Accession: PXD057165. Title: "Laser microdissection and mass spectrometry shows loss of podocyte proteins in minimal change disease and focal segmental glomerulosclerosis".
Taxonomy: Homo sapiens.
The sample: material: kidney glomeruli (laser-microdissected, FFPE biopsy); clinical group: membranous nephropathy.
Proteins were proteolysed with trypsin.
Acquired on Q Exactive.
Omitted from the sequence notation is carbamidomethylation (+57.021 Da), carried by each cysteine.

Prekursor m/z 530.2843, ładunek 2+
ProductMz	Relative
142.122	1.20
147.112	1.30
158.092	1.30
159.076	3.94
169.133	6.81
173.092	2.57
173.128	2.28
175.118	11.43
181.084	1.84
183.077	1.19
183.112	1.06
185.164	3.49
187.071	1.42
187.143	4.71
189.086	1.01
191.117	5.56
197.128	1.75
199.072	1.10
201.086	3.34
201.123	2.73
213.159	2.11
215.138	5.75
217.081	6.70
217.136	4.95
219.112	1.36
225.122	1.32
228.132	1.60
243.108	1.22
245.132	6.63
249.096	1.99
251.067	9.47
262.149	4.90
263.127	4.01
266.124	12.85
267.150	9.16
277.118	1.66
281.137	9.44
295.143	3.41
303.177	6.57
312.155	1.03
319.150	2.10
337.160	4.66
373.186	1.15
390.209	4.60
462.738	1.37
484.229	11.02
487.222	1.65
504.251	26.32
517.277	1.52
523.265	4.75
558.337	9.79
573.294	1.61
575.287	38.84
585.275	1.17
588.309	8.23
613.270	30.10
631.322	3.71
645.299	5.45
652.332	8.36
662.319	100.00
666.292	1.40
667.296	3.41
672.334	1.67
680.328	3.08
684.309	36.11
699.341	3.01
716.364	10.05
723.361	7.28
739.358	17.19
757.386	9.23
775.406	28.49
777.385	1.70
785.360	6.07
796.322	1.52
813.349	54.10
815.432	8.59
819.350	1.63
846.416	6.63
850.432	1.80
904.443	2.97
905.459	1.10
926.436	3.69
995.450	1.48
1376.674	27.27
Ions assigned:
y1 +R: 175.118
y2 +Q: 303.177
y4 +VN[Deamidated]: 517.277
y5 +A: 588.309
y6 +Q: 716.364
y7 +V: 815.432
b2 +LM: 245.132
b7: 757.386
y1-NH3: 158.092
y6-NH3: 699.341
a2: 217.136
ID: LMVQAVN[Deamidated]QR (confidence 0.80)